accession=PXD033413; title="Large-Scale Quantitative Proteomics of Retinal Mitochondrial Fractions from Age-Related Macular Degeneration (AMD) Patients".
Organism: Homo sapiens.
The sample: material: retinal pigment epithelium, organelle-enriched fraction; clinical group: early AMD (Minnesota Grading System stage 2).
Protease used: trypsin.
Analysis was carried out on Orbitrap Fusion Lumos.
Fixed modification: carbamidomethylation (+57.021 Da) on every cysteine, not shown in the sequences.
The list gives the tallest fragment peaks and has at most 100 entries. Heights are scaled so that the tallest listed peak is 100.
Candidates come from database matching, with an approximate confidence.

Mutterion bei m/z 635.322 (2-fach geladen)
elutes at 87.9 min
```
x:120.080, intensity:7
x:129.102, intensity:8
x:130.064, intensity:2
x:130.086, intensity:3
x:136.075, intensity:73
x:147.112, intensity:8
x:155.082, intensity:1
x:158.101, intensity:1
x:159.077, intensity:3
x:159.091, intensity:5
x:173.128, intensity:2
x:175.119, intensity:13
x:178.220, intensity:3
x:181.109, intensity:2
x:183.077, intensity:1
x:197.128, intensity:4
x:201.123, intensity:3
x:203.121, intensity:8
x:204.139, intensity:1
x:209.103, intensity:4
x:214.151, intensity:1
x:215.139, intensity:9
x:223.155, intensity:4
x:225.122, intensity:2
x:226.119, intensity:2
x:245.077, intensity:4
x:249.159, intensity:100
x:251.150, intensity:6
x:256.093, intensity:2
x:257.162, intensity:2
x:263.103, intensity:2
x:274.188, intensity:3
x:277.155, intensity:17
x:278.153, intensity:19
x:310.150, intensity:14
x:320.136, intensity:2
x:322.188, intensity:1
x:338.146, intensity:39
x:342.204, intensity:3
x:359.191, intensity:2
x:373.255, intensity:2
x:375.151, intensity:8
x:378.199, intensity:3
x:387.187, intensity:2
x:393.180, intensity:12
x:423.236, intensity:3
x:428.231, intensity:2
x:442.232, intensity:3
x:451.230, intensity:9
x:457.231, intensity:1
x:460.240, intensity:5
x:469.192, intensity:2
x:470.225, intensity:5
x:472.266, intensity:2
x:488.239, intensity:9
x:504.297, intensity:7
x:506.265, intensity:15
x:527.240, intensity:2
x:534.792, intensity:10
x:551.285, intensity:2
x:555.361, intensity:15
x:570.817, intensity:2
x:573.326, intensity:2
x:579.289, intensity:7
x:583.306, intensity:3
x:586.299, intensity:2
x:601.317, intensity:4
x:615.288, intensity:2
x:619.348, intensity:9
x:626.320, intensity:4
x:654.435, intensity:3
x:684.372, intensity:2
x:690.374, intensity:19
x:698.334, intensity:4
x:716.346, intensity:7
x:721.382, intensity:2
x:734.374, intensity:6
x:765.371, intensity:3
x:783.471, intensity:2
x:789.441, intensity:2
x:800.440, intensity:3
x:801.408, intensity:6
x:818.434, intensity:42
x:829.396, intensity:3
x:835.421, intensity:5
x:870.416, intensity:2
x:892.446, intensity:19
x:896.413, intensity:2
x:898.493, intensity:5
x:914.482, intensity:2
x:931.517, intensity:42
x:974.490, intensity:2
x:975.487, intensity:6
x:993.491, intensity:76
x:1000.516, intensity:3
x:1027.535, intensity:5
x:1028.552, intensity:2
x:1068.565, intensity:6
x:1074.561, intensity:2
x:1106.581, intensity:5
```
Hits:
1. YITGTDILDMK	0.99
Mods: none | Molecular formula: C56H92N12O19S | Explained intensity: 52% | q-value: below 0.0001 | Order not shown by the fragments: none
Assignments: 129.102 y1-H2O | 130.086 y1-NH3 | 136.075 Y immonium | 147.112 y1 | 159.077 internal-TG | 197.128 internal-IT-H2O | 215.139 internal-IT | 249.159 a2 | 277.155 b2 | 278.153 y2 | 342.204 internal-DIL | 375.151 internal-TGTD | 378.199 b3 | 387.187 internal-GTDI | 393.180 y3 | 457.231 internal-DILD | 488.239 y9-H2O²⁺ | 506.265 y4 | 619.348 y5 | 626.320 parent-H2O²⁺ | 734.374 y6 | 835.421 y7 | 892.446 y8 | 974.490 b9-H2O | 975.487 y9-H2O | 993.491 y9 | 1106.581 y10